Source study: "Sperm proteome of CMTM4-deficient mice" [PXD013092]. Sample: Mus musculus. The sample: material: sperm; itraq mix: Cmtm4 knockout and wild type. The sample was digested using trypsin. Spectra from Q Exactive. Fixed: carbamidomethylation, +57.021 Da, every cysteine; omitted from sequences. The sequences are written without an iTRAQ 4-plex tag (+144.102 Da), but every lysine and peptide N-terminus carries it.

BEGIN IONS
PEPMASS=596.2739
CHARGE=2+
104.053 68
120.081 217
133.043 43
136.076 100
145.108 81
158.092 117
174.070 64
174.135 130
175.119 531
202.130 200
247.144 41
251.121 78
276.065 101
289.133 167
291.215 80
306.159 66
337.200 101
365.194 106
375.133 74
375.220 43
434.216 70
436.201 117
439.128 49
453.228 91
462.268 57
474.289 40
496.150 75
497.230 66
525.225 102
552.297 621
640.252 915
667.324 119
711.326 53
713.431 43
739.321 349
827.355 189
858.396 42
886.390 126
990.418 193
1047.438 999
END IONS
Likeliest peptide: GYCDVFMR
Confidence: 0.99
Alternatives: none close
Modified residues: only the fixed ones | Calculated mass: 1190.5334 Da | Precursor mass error: -0.2 ppm | Bond coverage: 7 of 7 | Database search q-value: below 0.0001
Identified fragments:
175.12 y1 +R
306.16 y2 +M
453.23 y3 +F
552.30 y4 +V
667.32 y5 +D
827.36 y6 +C
990.42 y7 +Y
202.13 b1 +G
365.19 b2 +Y
525.23 b3 +C
640.25 b4 +D
739.32 b5 +V
886.39 b6 +F
158.09 y1-17
289.13 y2-17
436.20 y3-17
174.14 a1
337.20 a2
497.23 a3
711.33 a5
858.40 a6
247.14 int VF
276.07 int CD
375.13 int CDV
439.13 int YCD
104.05 immonium M
120.08 immonium F
133.04 immonium C(cam)
136.08 immonium Y
145.11 cleaved tag